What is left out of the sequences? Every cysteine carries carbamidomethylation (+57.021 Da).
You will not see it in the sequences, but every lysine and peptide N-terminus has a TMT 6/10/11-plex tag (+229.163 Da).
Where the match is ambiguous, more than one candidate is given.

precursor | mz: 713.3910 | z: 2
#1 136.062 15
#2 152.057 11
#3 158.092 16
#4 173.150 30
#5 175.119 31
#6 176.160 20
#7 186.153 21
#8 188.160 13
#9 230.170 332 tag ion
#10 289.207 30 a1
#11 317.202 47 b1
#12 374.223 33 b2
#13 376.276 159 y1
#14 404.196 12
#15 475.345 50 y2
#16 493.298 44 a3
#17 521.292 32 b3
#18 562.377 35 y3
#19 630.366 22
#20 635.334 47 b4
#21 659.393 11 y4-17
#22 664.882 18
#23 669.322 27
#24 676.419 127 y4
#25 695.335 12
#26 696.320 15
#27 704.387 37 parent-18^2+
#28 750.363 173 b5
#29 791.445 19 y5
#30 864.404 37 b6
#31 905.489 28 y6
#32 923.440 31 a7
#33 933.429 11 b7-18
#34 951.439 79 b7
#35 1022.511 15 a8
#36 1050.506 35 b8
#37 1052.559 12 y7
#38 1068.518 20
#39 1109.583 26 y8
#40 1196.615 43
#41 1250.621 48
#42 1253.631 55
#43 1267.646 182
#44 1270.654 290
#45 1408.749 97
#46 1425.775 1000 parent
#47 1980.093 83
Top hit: SGFNDNSVK
Assignment confidence: 99%
Modified residues: only the fixed ones | Bond coverage: 8 of 8 | Organism: Homo sapiens | Residues the ladder does not order: none

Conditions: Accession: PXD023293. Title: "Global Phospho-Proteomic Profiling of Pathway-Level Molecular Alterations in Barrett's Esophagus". The sample derives from Homo sapiens. Conditions of this sample: material: esophageal biopsy; multiplexed: Barrett's esophagus, paired adjacent normal and non-Barrett's control biopsies. The digestion used trypsin. Measured on Q Exactive HF-X. Charge deconvolution was applied to those fragments whose charge was readable.